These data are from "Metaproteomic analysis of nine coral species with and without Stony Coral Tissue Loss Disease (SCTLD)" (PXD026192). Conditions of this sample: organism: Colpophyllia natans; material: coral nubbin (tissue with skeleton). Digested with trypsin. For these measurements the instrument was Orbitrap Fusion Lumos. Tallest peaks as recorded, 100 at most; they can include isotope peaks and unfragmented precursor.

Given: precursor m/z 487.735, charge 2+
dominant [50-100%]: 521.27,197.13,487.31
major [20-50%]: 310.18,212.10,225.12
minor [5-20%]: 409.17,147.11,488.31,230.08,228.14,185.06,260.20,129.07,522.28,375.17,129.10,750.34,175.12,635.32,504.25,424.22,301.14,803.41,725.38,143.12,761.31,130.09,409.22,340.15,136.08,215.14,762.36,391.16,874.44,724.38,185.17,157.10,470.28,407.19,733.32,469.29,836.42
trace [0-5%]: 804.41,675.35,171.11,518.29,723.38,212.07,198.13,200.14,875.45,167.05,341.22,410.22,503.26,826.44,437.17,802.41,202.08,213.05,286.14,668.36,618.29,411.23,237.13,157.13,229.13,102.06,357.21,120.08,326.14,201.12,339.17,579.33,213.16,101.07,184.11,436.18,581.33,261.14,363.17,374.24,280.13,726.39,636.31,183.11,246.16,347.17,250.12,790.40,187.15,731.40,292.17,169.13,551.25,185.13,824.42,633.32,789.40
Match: [Gln->pyro-Glu]-QLDNPNYK, 99%
Calculated mass: 973.4505 Da
Explained intensity: 50%
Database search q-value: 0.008
Order taken from the database: Q1-L2
Ion assignments:
m/z 521.27: y4
m/z 197.13: a2
m/z 310.18: y2
m/z 212.10: int(NP)
m/z 225.12: b2
m/z 147.11: y1
m/z 230.08: int(DN)
m/z 522.28: y4 isotope
m/z 375.17: int(PNY)
m/z 129.10: y1-H2O
m/z 750.34: y6
m/z 635.32: y5
m/z 504.25: y4-NH3
m/z 424.22: y3
m/z 130.09: y1-NH3
m/z 340.15: b3
m/z 136.08: immonium Y
m/z 407.19: y3-NH3
m/z 733.32: y6-NH3
m/z 198.13: a2 isotope
m/z 503.26: y4-H2O
m/z 437.17: b4-NH3
m/z 202.08: int(DN-CO)
m/z 618.29: y5-NH3
m/z 101.07: immonium Q
m/z 184.11: int(NP-CO)
m/z 436.18: b4-H2O
m/z 261.14: y4++
m/z 292.17: y2-H2O
m/z 551.25: b5